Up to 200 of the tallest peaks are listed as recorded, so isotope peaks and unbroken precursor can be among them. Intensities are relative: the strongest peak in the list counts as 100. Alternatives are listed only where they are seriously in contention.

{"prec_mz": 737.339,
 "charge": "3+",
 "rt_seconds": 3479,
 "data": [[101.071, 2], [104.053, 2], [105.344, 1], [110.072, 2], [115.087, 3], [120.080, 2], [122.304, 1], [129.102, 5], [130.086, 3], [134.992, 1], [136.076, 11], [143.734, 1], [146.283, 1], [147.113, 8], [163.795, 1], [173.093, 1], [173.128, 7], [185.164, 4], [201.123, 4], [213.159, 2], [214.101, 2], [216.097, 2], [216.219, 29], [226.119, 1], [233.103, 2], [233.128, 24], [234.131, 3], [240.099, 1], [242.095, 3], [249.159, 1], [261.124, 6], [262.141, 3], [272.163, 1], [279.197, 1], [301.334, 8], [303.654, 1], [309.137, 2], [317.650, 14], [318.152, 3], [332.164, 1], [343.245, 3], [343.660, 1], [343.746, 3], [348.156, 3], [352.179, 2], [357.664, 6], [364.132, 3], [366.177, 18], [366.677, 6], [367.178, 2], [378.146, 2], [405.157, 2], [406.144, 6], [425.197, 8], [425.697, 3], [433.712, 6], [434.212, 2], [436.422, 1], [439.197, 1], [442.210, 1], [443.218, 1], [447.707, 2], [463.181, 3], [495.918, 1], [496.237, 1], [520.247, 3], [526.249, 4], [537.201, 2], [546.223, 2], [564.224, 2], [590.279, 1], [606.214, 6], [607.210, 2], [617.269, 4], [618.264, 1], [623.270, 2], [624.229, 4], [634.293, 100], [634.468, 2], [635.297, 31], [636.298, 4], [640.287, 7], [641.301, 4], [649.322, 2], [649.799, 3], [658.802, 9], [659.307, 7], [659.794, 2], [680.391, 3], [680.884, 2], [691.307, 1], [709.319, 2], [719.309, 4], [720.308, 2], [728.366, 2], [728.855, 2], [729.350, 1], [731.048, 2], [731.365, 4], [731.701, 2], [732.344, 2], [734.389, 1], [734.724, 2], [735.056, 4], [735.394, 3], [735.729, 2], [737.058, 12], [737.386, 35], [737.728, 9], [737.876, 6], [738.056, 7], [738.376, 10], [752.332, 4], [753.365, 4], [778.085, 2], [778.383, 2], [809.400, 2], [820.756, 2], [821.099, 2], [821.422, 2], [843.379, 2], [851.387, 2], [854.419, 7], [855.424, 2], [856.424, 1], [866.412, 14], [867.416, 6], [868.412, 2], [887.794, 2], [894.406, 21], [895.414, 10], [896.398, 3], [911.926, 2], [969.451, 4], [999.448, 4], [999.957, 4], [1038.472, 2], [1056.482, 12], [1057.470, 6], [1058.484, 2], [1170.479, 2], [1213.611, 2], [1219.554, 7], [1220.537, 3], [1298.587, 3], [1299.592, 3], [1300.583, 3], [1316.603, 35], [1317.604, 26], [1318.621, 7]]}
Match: AREYNPYPYSDTINTYDK
Reliability: 99%
Modified residues: none
Monoisotopic mass: 2208.9964 Da
Share of listed intensity explained: 59%
Backbone bonds with an ion: 14 of 17
From protein: CLIP-associating protein 1 (Clasp1, Q80TV8)
Position in protein: 1258-1275
Observed mass: 2208.995 Da
Order not fixed by the main ion series: A1-Y4
Ions assigned: 147.113 is y(1) | 262.141 is y(2) | 425.197 is y(3) | 526.249 is y(4) | 640.287 is y(5) | 753.365 is y(6) | 854.419 is y(7) | 969.451 is y(8) | 1056.482 is y(9) | 1219.554 is y(10) | 1316.603 is y(11) | 658.802 is y(11)^2+ | 520.247 is b(4) | 634.293 is b(5) | 317.650 is b(5)^2+ | 366.177 is b(6)^2+ | 894.406 is b(7) | 447.707 is b(7)^2+ | 496.237 is b(8)^2+ | 129.102 is y(1)-18 | 130.086 is y(1)-17 | 623.270 is y(5)-17 | 1038.472 is y(9)-18 | 1298.587 is y(11)-18 | 1299.592 is y(11)-17 | 649.799 is y(11)-18^2+ | 617.269 is b(5)-17 | 309.137 is b(5)-17^2+ | 357.664 is b(6)-17^2+ | 439.197 is b(7)-17^2+ | 866.412 is a(7) | 216.097 is internal-NT | 233.128 is internal-PY-28 | 261.124 is internal-PY | 348.156 is internal-PYS | 463.181 is internal-PYSD | 564.224 is internal-PYSDT | 136.076 is Imm-Y | 234.131 is internal-PY-28 M+1 | 318.152 is b(5)^2+ M+1 | 366.677 is b(6)^2+ M+1 | 367.178 is b(6)^2+ M+2 | 635.297 is b(5) M+1 | 636.298 is b(5) M+2 | 659.307 is y(11)^2+ M+1 | 855.424 is y(7) M+1 | 856.424 is y(7) M+2 | 867.416 is a(7) M+1 | 868.412 is a(7) M+2 | 895.414 is b(7) M+1 | 1317.604 is y(11) M+1

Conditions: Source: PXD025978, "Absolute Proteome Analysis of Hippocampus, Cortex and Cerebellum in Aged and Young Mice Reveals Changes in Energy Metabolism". The biological source of the sample is Mus musculus. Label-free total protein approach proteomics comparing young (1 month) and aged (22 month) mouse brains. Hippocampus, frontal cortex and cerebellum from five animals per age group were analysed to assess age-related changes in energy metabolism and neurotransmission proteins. Experimental condition: strain: C57BL/10J; extract: SDS lysate, MED FASP LysC and trypsin digest. The enzyme used for digestion was trypsin. The mass spectrometer used was Q Exactive HF, with HCD as the fragmentation method.